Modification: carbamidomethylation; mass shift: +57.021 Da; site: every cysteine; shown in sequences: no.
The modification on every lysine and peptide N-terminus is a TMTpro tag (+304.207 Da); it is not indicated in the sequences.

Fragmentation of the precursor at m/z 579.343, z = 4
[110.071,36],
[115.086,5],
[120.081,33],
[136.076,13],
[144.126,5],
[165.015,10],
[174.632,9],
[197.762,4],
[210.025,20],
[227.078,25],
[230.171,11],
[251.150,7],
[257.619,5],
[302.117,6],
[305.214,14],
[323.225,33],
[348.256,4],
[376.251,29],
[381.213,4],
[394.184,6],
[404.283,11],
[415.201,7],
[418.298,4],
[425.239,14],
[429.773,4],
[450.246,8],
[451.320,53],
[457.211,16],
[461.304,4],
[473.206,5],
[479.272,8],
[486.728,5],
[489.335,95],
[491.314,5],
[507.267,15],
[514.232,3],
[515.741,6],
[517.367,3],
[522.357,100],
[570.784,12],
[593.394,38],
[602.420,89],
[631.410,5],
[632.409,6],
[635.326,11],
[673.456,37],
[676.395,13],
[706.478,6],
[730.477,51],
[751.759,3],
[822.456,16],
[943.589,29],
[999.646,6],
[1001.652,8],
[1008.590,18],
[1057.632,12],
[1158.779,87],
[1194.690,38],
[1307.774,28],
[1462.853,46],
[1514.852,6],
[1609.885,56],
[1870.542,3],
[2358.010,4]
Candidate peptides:
* AIIAGAGGAAHLPGM(ox)IAAK (near certain)
Bonds covered: 12 of 18
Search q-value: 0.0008
Order not fixed by the main ion series: A6-A10, P13-M15
Peak annotations: 522.357 -> y2, 489.335 -> b2, 602.420 -> b3, 451.320 -> y1, 730.477 -> b5, 593.394 -> y3, 1194.690 -> b11, 673.456 -> b4, 110.071 -> H immonium, 376.251 -> b1, 943.589 -> y7-CH4SO, 1307.774 -> b12, 305.214 -> intact tag, 1057.632 -> b10, 251.150 -> HL internal, 415.201 -> LPGM(ox) internal, 302.117 -> PGM(ox) internal, 706.478 -> y4, 348.256 -> a1

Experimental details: The digestion used trypsin. Spectrometer: Orbitrap Exploris 480. Charge deconvolution was applied to those fragments whose charge was readable.